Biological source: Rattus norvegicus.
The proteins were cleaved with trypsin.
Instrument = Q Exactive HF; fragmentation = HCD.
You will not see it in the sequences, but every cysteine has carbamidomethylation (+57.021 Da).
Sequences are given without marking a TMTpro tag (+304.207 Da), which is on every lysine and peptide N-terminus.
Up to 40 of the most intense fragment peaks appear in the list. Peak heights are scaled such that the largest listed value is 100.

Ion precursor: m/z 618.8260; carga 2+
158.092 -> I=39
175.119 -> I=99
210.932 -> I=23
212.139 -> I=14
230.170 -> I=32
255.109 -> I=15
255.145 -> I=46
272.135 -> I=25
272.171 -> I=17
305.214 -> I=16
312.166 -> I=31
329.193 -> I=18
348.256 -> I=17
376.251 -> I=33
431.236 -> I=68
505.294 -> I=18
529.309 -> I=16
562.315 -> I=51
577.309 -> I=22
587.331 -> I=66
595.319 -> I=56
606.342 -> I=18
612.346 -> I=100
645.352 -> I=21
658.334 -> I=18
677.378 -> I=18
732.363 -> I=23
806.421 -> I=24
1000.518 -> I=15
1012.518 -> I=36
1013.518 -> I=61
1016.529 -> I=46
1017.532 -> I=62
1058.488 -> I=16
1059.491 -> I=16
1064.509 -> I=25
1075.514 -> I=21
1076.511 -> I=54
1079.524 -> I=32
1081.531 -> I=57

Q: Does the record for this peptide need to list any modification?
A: No.

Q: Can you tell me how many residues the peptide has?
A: Peptide length = 9 residues.

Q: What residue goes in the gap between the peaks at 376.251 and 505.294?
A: The residue mass of glutamate (E) is 129.043, which matches the gap of 129.043.

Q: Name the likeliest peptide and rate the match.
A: AETAEAANR (prob. 99%)

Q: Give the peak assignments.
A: 158.092: y1-NH3, 175.119: y1, 272.135: y2-NH3, 305.214: intact tag, 348.256: a1, 376.251: b1, 431.236: y4, 505.294: b2, 606.342: b3, 677.378: b4, 732.363: y7, 806.421: b5

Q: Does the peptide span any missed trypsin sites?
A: The peptide contains none.

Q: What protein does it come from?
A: Guanylate-binding protein 2 (Gbp2, Q63663), residues 494 to 502.

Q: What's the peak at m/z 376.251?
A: m/z 376.251 is b1: the first residue (A), charge 1+.